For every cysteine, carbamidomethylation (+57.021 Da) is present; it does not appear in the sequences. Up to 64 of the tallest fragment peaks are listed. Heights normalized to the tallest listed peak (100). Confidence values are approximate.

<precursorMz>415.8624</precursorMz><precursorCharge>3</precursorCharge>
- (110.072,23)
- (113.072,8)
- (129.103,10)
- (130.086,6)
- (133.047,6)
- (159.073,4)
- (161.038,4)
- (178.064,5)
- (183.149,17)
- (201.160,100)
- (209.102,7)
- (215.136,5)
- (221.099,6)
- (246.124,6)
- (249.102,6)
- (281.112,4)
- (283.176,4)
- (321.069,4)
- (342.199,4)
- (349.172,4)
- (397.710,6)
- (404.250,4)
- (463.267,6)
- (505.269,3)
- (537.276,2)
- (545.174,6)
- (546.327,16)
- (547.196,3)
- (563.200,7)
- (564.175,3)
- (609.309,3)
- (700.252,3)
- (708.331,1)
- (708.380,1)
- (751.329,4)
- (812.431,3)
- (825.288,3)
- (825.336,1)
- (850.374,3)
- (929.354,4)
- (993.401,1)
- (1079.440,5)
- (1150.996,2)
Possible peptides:
1) CCLEHAASVAK (confidence 99%)
Modifications: only the fixed ones; Calculated monoisotopic mass: 1244.5642 Da; Explained intensity: 30%; Bond coverage: 6 of 10; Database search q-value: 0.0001; Observed mass: 1244.565 Da; Order taken from the database: V9-K11
Peaks accounted for:
* 110.072 = immonium H
* 129.103 = y1-H2O
* 130.086 = y1-NH3
* 321.069 = b2
* 342.199 = y7 2+
* 397.710 = y8-H2O 2+
* 404.250 = y4
* 463.267 = y9 2+
* 546.327 = y6
* 563.200 = b4
* 700.252 = b5
* 812.431 = y8
* 929.354 = b8

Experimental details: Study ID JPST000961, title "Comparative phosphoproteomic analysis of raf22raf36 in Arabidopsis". The sample was prepared from Arabidopsis thaliana. Digested with trypsin. Source instrument: TripleTOF 5600.